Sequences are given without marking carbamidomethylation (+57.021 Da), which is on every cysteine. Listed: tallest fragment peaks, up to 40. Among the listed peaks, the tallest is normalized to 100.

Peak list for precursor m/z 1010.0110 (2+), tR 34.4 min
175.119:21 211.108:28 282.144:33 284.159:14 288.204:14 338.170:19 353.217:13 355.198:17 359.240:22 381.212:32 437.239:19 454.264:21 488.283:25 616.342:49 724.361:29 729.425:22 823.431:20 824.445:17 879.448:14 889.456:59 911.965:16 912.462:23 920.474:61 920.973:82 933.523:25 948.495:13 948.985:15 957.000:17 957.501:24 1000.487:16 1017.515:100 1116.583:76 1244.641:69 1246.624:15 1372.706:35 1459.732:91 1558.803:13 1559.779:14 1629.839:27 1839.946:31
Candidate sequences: {"[Acetyl]-M[Oxidation]LSAVSQQVQCIQEALR": "90%"}
Modified residues: acetylation on the N-terminus and oxidation on M1; Molecular formula: C83H143N25O29S2; Calculated monoisotopic mass: 2017.9925 Da; Cleavages seen: 14 of 16; Taxon: Homo sapiens; Measured neutral mass: 2018.007 Da
Identified fragments: 1017.515 (y8), 1459.732 (y12), 1116.583 (y9), 1244.641 (y10), 889.456 (y7), 616.342 (y5), 1372.706 (y11), 1629.839 (y14), 488.283 (y4), 359.240 (y3), 729.425 (y6), 175.119 (y1), 1000.487 (y8-NH3), 288.204 (y2), 1558.803 (y13)

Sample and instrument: Organism of origin: Homo sapiens. Experimental condition: run type: fraction series; strain: MHCC97H; material: cells; health: hepatocellular carcinoma; method: Q Exactive, data-dependent LC-MS/MS; fraction: fraction 16. The peptide ions were fragmented by HCD.